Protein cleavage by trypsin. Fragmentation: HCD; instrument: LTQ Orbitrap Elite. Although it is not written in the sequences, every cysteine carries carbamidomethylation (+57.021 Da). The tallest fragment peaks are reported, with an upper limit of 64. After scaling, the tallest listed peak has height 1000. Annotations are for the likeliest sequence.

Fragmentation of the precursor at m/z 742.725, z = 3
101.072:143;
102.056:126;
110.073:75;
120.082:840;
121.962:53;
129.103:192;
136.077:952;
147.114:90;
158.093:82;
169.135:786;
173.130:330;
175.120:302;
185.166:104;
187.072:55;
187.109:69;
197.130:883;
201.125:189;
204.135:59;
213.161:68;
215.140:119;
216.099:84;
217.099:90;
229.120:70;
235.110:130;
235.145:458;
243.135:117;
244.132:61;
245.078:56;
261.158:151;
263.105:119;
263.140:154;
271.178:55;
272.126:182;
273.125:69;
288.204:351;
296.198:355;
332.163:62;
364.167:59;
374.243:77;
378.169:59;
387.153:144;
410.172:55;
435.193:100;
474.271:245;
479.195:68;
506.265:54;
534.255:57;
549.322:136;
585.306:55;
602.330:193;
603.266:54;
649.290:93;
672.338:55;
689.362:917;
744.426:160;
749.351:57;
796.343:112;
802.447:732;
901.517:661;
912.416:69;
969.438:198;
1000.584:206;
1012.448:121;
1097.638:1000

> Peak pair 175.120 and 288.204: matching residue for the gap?
A residue mass of 113.084, that of leucine or isoleucine (L/I), matches the observed gap of 113.084.

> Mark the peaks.
ion	m/z
y1+ +R	175.120
y2+ +I	288.204
y4+ +GE	474.271
y5+ +Q	602.330
y6+ +S	689.362
y7+ +L	802.447
y8+ +V	901.517
y9+ +V	1000.584
y10+ +P	1097.638
y10++	549.322
b2+ +YV	263.140
b3+ +D	378.169
b4+ +G	435.193
b5+ +V	534.255
b6+ +D	649.290
y1-NH3+	158.093
y2-NH3+	271.178
y5-NH3+	585.306
y6-NH3+	672.338
b9-H2O+	1012.448
a2+	235.145
a5+	506.265
VP-CO internal	169.135
LS-CO internal	173.130
VL-CO internal	185.166
GE internal	187.072
SV internal	187.109
VP internal	197.130
LS internal	201.125
VL internal	213.161
EI-CO internal	215.140
SQ internal	216.099
FS-H2O internal	217.099
FS internal	235.110
EI internal	243.135
DF internal	263.105
VDG internal	272.126
VPV internal	296.198
DGVD internal	387.153
DFF internal	410.172
imm. Q	101.072
imm. E	102.056
imm. F	120.082
imm. Y	136.077

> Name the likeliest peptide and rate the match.
YVDGVDFFSVPVVLSQGEIR (confident, 99%)

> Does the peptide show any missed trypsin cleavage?
None present.

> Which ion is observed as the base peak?
The ion at m/z 1097.638 is y10+, corresponding to the last 10 residues (PVVLSQGEIR), charge 1+.